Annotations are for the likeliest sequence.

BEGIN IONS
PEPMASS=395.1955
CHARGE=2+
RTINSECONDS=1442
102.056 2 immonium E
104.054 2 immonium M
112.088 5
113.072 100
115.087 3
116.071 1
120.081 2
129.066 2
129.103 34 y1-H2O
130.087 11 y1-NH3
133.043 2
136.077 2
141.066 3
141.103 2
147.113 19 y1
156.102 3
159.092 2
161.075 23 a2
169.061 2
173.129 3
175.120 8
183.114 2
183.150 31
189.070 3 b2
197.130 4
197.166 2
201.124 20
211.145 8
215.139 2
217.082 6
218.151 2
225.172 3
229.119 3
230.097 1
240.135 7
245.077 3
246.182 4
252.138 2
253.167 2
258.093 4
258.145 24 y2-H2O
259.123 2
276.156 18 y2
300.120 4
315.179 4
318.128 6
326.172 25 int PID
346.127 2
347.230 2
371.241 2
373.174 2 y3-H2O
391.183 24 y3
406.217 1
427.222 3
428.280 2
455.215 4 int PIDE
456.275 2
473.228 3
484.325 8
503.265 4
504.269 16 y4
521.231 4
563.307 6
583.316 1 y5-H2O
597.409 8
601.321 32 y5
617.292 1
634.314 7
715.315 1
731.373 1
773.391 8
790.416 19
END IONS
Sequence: GMPIDEK
Estimated probability: 99%
Formula: C33H56N8O12S
Cleavages seen: 5 of 6
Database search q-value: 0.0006
Protein match: Cytochrome bd ubiquinol oxidase subunit 2 (cydB, A0A0B7GYB8)
Position in protein: 145-151
Stretches of unproven order: G1-M2

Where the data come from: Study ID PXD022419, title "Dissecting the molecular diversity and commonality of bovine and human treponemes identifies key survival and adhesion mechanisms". Recorded for this sample: material: cell pellet. Peptides were produced with trypsin as the protease. Spectra from Q Exactive.